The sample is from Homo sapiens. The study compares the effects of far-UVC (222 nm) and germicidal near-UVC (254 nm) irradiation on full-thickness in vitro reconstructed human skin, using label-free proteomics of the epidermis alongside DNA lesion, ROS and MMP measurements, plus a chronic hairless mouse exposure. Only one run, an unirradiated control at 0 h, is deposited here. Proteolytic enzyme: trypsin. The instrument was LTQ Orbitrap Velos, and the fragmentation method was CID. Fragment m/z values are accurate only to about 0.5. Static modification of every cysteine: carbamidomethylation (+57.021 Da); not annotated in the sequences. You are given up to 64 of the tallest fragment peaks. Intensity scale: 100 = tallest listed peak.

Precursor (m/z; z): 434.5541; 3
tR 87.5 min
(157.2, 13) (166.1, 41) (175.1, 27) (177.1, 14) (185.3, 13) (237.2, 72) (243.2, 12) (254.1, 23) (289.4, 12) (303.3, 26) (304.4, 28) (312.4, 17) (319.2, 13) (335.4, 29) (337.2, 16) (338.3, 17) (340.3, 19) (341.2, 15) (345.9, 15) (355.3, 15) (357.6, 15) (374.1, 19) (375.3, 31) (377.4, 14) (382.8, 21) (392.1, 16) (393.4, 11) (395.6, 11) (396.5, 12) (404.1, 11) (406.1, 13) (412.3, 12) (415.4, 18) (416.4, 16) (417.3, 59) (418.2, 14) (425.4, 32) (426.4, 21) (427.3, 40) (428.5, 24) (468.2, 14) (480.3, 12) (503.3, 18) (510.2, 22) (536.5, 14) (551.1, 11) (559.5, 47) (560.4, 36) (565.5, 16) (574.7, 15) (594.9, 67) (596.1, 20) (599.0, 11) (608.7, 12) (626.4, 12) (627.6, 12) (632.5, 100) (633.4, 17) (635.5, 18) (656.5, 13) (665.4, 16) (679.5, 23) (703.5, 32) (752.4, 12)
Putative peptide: (pyro)-QAIELVESGGMGK
Confidence: medium, 70%
Neutral mass: 1300.640 Da
Explained peaks:
(157.2, 13) [?] (166.1, 41) [?] (175.1, 27) [?] (177.1, 14) [?] (185.3, 13) [?] (237.2, 72) [?] (243.2, 12) [?] (254.1, 23) [?] (289.4, 12) [?] (303.3, 26) [?] (304.4, 28) [?] (312.4, 17) [?] (319.2, 13) [b6^2+] (335.4, 29) [?] (337.2, 16) [?] (338.3, 17) [?] (340.3, 19) [?] (341.2, 15) [?] (345.9, 15) [?] (355.3, 15) [?] (357.6, 15) [?] (374.1, 19) [?] (375.3, 31) [?] (377.4, 14) [?] (382.8, 21) [y8^2+] (392.1, 16) [y4] (393.4, 11) [?] (395.6, 11) [?] (396.5, 12) [?] (404.1, 11) [?] (406.1, 13) [?] (412.3, 12) [?] (415.4, 18) [?] (416.4, 16) [?] (417.3, 59) [?] (418.2, 14) [?] (425.4, 32) [b4] (426.4, 21) [?] (427.3, 40) [b8^2+] (428.5, 24) [?] (468.2, 14) [?] (480.3, 12) [?] (503.3, 18) [?] (510.2, 22) [?] (536.5, 14) [?] (551.1, 11) [?] (559.5, 47) [?] (560.4, 36) [?] (565.5, 16) [?] (574.7, 15) [?] (594.9, 67) [?] (596.1, 20) [?] (599.0, 11) [?] (608.7, 12) [?] (626.4, 12) [?] (627.6, 12) [?] (632.5, 100) [?] (633.4, 17) [?] (635.5, 18) [?] (656.5, 13) [?] (665.4, 16) [y7] (679.5, 23) [?] (703.5, 32) [?] (752.4, 12) [?]